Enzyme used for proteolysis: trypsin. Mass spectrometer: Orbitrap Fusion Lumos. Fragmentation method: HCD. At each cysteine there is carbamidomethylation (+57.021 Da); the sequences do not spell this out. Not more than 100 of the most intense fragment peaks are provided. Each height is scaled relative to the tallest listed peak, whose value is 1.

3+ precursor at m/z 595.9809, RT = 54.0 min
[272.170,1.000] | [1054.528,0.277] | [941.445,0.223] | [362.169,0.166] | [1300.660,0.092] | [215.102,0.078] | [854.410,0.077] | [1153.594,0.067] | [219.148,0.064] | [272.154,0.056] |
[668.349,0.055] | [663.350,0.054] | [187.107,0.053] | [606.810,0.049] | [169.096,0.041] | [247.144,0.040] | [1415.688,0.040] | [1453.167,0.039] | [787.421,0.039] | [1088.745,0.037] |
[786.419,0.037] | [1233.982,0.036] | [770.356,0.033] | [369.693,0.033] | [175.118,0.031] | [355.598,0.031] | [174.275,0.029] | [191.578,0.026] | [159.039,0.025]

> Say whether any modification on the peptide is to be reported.
Negative.

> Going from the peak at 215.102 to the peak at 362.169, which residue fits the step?
The gap equals 147.067 and corresponds to phenylalanine (F), which has a residue mass of 147.068.

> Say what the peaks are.
m/z 175.12: y1 +R
m/z 272.17: y2 +P
m/z 272.15: y4(2+) +RD
m/z 606.81: y10(2+)
m/z 663.35: y11(2+) +L
m/z 786.42: y13(2+) +FV
m/z 215.10: b2 +VD
m/z 362.17: b3 +F
m/z 187.11: a2
m/z 219.15: FV-28 internal
m/z 247.14: FV internal

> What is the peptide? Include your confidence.
VDFVLSGEIPWRDPR, 99%

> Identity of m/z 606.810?
m/z 606.810 corresponds to y10(2+), i.e. the last 10 residues (SGEIPWRDPR), charge 2+.